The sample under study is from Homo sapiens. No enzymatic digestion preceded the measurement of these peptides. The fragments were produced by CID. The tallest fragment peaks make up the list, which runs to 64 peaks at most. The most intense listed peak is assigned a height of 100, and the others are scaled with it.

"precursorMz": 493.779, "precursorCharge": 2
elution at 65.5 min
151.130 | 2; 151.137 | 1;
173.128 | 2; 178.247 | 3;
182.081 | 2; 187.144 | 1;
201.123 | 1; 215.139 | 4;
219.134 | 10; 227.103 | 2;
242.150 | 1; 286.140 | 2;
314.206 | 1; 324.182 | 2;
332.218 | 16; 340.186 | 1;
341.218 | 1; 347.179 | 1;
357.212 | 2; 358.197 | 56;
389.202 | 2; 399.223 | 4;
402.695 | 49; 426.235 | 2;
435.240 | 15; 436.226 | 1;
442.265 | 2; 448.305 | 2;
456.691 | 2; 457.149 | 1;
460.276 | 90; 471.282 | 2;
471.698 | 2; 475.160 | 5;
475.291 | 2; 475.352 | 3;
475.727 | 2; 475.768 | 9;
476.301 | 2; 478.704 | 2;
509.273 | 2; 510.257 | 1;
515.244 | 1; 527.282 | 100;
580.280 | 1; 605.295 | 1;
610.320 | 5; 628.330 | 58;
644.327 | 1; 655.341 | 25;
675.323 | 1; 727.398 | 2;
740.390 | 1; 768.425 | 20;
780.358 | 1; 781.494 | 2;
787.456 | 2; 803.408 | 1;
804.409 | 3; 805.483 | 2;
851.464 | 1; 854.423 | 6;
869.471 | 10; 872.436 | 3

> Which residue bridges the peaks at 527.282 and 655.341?
The spacing of 128.059 matches glutamine (Q), whose residue mass is 128.059.

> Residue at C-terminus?
V, that is, valine.

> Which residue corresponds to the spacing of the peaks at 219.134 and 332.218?
Spacing 113.084 -> leucine or isoleucine (L/I), residue mass 113.084.

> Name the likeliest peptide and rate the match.
LQDGLQITV, probability 95%

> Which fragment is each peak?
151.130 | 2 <?>; 151.137 | 1 <?>;
173.128 | 2 <?>; 178.247 | 3 <?>;
182.081 | 2 <?>; 187.144 | 1 <IT-CO internal>;
201.123 | 1 <y2-H2O>; 215.139 | 4 <IT internal>;
219.134 | 10 <y2>; 227.103 | 2 <?>;
242.150 | 1 <b2>; 286.140 | 2 <DGL internal>;
314.206 | 1 <y3-H2O>; 324.182 | 2 <?>;
332.218 | 16 <y3>; 340.186 | 1 <?>;
341.218 | 1 <?>; 347.179 | 1 <?>;
357.212 | 2 <?>; 358.197 | 56 <?>;
389.202 | 2 <?>; 399.223 | 4 <?>;
402.695 | 49 <?>; 426.235 | 2 <?>;
435.240 | 15 <?>; 436.226 | 1 <?>;
442.265 | 2 <y4-H2O>; 448.305 | 2 <?>;
456.691 | 2 <?>; 457.149 | 1 <?>;
460.276 | 90 <y4>; 471.282 | 2 <?>;
471.698 | 2 <?>; 475.160 | 5 <?>;
475.291 | 2 <?>; 475.352 | 3 <?>;
475.727 | 2 <?>; 475.768 | 9 <?>;
476.301 | 2 <?>; 478.704 | 2 <?>;
509.273 | 2 <b5-H2O>; 510.257 | 1 <b5-NH3>;
515.244 | 1 <?>; 527.282 | 100 <b5>;
580.280 | 1 <?>; 605.295 | 1 <?>;
610.320 | 5 <?>; 628.330 | 58 <?>;
644.327 | 1 <?>; 655.341 | 25 <b6>;
675.323 | 1 <?>; 727.398 | 2 <y7-H2O>;
740.390 | 1 <?>; 768.425 | 20 <b7>;
780.358 | 1 <?>; 781.494 | 2 <?>;
787.456 | 2 <?>; 803.408 | 1 <?>;
804.409 | 3 <?>; 805.483 | 2 <?>;
851.464 | 1 <b8-H2O>; 854.423 | 6 <?>;
869.471 | 10 <b8>; 872.436 | 3 <?>
Probable co-eluting peptide: ALSQDIPEI (2+, m/z 493.26): y3 (358.20), y4 (471.28), b5 (515.24), b6 (628.33), b8 (854.42)